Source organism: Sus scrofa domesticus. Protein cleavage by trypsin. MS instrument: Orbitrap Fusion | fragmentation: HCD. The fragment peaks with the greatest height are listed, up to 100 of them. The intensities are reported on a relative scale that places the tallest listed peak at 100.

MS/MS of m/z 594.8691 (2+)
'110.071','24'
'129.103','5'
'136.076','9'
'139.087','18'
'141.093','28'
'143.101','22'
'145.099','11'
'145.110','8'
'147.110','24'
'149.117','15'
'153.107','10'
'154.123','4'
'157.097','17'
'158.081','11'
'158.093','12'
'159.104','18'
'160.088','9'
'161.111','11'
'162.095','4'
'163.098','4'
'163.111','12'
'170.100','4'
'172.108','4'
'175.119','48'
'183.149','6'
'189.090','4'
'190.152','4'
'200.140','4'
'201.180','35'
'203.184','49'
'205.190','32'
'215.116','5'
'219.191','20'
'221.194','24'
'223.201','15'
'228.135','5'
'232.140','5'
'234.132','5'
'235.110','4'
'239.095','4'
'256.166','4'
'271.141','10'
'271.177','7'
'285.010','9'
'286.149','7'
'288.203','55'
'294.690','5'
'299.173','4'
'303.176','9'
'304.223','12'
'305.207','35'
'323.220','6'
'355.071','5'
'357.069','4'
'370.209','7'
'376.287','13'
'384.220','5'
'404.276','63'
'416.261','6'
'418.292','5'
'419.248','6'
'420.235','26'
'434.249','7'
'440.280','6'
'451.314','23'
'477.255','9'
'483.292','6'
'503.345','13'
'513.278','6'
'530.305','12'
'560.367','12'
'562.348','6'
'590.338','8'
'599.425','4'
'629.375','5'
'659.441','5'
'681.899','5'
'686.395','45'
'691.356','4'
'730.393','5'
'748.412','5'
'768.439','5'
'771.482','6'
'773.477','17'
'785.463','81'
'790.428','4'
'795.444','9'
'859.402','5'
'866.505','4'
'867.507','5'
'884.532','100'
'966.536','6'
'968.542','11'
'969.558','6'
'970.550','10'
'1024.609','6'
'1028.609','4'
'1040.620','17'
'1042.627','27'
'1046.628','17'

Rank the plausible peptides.
[+304.2054]-VVGVNIAGR
Probability correct: 0.99

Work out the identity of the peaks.
y1 at 175.119; y2 at 232.140; y3 at 303.176; y4 at 416.261; y5 at 530.305; y6 at 629.375; y7 at 686.395; y8 at 785.463; b1 at 404.276; b2 at 503.345; b3 at 560.367; b4 at 659.441; b5 at 773.477; y1-17 at 158.093; y2-17 at 215.116; y3-17 at 286.149; y5-17 at 513.278; y8-17 at 768.439; a1 at 376.287; internal VGV at 256.166; internal GVN at 271.141; internal NIA at 299.173; internal VGVN at 370.209

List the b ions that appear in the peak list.
b1, b2, b3, b4 and b5.

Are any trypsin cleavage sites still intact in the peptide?
Missed sites: 0.

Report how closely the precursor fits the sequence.
The theoretical m/z is 594.8719, which gives an error of -4.8 ppm.

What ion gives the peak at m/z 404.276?
m/z 404.276 = b1; the first residue (V), charge 1+.